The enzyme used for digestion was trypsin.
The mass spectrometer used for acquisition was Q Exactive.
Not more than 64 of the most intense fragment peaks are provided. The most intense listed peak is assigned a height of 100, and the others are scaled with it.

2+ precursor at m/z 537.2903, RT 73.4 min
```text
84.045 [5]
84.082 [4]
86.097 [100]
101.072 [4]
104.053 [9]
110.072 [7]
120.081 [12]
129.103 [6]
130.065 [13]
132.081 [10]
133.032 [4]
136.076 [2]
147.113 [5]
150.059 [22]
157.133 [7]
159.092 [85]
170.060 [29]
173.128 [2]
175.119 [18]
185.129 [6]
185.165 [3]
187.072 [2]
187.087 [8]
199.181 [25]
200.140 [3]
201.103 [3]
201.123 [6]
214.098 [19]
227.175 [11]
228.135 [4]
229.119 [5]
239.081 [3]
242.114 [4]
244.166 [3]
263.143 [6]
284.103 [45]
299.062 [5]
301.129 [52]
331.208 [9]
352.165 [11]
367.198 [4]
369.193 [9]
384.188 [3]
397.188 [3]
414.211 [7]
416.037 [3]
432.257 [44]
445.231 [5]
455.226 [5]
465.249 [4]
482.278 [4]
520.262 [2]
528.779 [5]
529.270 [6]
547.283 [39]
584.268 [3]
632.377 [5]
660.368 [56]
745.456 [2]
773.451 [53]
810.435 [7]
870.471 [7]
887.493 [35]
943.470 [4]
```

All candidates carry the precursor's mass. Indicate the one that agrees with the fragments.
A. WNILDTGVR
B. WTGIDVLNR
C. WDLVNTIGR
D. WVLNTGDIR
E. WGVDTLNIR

Answer: A
How many b and y ions does each candidate match? 9 for A, 2 for B, 2 for C, 2 for D and 2 for E.

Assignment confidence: 99%
What each peak is:
ion	m/z
L/I immonium	86.10
W immonium	159.09
y1	175.12
internal-IL-CO	199.18
internal-NI-CO	200.14
internal-LD-CO	201.12
internal-IL	227.18
internal-NI	228.14
internal-LD	229.12
b2-NH3	284.10
b2	301.13
y3	331.21
b3-NH3	397.19
b3	414.21
y4	432.26
parent-NH3^2+	528.78
y5-H2O	529.27
y5	547.28
y6	660.37
y7	773.45
y8-NH3	870.47
y8	887.49